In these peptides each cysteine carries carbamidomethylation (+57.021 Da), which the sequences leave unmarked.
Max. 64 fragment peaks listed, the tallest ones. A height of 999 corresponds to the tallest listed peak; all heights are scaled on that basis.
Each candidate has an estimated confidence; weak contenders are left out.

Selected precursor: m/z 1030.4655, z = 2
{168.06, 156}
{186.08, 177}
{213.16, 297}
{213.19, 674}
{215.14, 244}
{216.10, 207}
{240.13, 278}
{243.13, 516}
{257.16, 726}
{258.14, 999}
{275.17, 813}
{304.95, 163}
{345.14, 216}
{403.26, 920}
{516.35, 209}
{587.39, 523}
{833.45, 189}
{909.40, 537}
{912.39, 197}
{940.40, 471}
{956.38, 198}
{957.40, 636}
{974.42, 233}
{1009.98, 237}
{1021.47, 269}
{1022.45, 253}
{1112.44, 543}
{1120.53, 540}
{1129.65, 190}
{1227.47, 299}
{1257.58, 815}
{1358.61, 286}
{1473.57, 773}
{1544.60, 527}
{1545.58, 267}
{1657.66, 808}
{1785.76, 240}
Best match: LESQEDTHGDDMDALKQK
Assignment confidence: confident, 99%
Molecular formula: C83H134N24O35S; Calculated monoisotopic mass: 2058.9164 Da; Error: +0.0 ppm; Share of listed intensity explained: 72%; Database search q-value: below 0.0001; Protein match: Superoxide dismutase copper/zinc binding domain-containing protein (DPMN_117744, A0A9D4JL19); Protein positions: 38-55; Taxon: Dreissena polymorpha; Measured neutral mass: 2058.916 Da; Residues the ladder does not order: L1-E2, S3-T7, G9-D10, M12-D13
Ions assigned: [(258.14, "y(2)-NH3"), (403.26, "y(3)"), (1257.58, "y(11)"), (275.17, "y(2)"), (1657.66, "b(15)"), (257.16, "y(2)-H2O"), (957.40, "b(17)++"), (1112.44, "b(10)"), (1120.53, "y(10)"), (909.40, "y(16)++"), (1544.60, "b(14)"), (587.39, "y(5)"), (243.13, "b(2)"), (940.40, "b(8)"), (1227.47, "b(11)"), (1021.47, "precursor-H2O++"), (215.14, "a(2)"), (1785.76, "b(16)"), (345.14, "int. ESQ"), (516.35, "y(4)"), (216.10, "int. SQ"), (833.45, "y(7)")]

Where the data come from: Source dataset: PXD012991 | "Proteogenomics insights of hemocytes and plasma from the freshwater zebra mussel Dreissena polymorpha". This sample is of Dreissena polymorpha origin. Proteins were cut into peptides with trypsin. The instrument was Q Exactive.